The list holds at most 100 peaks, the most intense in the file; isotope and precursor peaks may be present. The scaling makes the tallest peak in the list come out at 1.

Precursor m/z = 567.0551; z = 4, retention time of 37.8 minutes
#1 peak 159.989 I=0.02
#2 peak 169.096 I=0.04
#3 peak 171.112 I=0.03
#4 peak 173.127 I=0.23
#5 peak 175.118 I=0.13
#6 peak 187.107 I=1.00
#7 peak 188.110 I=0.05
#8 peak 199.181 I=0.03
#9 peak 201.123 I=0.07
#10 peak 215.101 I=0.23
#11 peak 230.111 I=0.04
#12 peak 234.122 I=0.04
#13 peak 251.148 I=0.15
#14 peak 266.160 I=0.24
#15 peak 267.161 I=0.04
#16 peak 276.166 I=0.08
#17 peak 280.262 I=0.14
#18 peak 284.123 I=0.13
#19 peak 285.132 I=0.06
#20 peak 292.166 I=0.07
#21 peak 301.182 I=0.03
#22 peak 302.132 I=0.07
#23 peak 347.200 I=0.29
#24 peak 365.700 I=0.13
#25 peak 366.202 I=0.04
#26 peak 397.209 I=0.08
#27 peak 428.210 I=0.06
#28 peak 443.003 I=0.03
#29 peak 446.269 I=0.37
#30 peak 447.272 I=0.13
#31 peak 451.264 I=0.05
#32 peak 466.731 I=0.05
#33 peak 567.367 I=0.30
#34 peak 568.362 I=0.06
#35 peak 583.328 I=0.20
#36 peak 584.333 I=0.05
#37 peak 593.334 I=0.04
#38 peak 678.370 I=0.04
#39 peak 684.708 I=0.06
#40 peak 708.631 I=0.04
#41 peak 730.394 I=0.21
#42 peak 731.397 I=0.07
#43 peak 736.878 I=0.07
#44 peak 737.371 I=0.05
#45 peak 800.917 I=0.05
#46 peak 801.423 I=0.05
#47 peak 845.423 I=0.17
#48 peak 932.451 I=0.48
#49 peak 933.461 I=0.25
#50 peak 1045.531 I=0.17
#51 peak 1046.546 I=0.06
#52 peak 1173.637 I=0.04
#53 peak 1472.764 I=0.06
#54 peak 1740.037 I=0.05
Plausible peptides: {"DVSLLHKPTTQISDFHVATR": "99%"}
Elemental formula: C100H161N29O31
Intensity explained: 84%
Cleavages seen: 13 of 19
Precursor neutral mass: 2264.191 Da
Residues whose order the peaks leave open: D1-V2, L4-H6, P8-Q11
Assignments:
ion	m/z
y1 +R	175.12
y2 +T	276.17
y3 +A	347.20
y4 +V	446.27
y5 +H	583.33
y5(2+)	292.17
y6 +F	730.39
y6(2+)	365.70
y7 +D	845.42
y8 +S	932.45
y8(2+)	466.73
y9 +I	1045.53
y13	1472.76
y13(2+)	736.88
y14(2+) +K	800.92
b2 +DV	215.10
b3 +S	302.13
b3-18	284.12
b4-18	397.21
a2	187.11
int(VA)	171.11
int(SL-28)	173.13
int(SL)	201.12
int(TQ)	230.11
int(LH)	251.15
int(HK)	266.16
int(FH)	285.13
int(PTTQ)	428.21
int(SLLH)	451.26
a2 13C	188.11
int(HK) 13C	267.16
y6(2+) 13C	366.20
y4 13C	447.27
y5 13C	584.33
y6 13C	731.40
y14(2+) 13C	801.42
y8 13C	933.46

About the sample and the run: Proteolysis: trypsin. Precursors were fragmented using HCD.